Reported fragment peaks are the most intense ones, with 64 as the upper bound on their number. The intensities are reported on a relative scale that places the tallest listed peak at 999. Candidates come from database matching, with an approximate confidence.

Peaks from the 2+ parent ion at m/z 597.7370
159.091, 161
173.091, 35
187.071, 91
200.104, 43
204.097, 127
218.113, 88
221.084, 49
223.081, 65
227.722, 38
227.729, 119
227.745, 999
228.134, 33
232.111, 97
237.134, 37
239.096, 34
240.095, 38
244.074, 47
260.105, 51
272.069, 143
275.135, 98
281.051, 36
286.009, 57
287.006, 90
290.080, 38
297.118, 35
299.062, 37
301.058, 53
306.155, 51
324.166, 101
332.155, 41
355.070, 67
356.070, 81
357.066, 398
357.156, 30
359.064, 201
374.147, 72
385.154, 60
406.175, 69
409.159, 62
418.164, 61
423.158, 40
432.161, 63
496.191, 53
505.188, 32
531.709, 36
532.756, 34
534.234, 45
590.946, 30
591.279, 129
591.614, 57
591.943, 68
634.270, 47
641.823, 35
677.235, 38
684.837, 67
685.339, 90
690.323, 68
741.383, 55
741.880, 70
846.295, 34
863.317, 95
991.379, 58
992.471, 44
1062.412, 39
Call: C(+57.02)VNMDGWQAN
Probability correct: 0.99
Calculated monoisotopic mass: 1193.4594 Da | Intensity explained: 17% | Bond coverage: 7 of 9 | Measured neutral mass: 1193.459 Da | Specificity: one end was not made by the enzyme
Peaks accounted for:
159.091, 161 imm(W)
173.091, 35 ?
187.071, 91 y2-NH3
200.104, 43 ?
204.097, 127 y2
218.113, 88 ?
221.084, 49 ?
223.081, 65 ?
227.722, 38 ?
227.729, 119 ?
227.745, 999 ?
228.134, 33 ?
232.111, 97 a2
237.134, 37 ?
239.096, 34 ?
240.095, 38 ?
244.074, 47 ?
260.105, 51 b2
272.069, 143 ?
275.135, 98 ?
281.051, 36 ?
286.009, 57 ?
287.006, 90 ?
290.080, 38 ?
297.118, 35 ?
299.062, 37 ?
301.058, 53 ?
306.155, 51 ?
324.166, 101 ?
332.155, 41 y3
355.070, 67 ?
356.070, 81 ?
357.066, 398 ?
357.156, 30 ?
359.064, 201 ?
374.147, 72 b3
385.154, 60 ?
406.175, 69 ?
409.159, 62 ?
418.164, 61 ?
423.158, 40 ?
432.161, 63 ?
496.191, 53 ?
505.188, 32 b4
531.709, 36 ?
532.756, 34 ?
534.234, 45 ?
590.946, 30 ?
591.279, 129 ?
591.614, 57 ?
591.943, 68 ?
634.270, 47 ?
641.823, 35 ?
677.235, 38 b6
684.837, 67 ?
685.339, 90 ?
690.323, 68 ?
741.383, 55 ?
741.880, 70 ?
846.295, 34 b7-NH3
863.317, 95 b7
991.379, 58 b8
992.471, 44 ?
1062.412, 39 b9

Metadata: Protein cleavage by trypsin. Fragment ions were generated by HCD.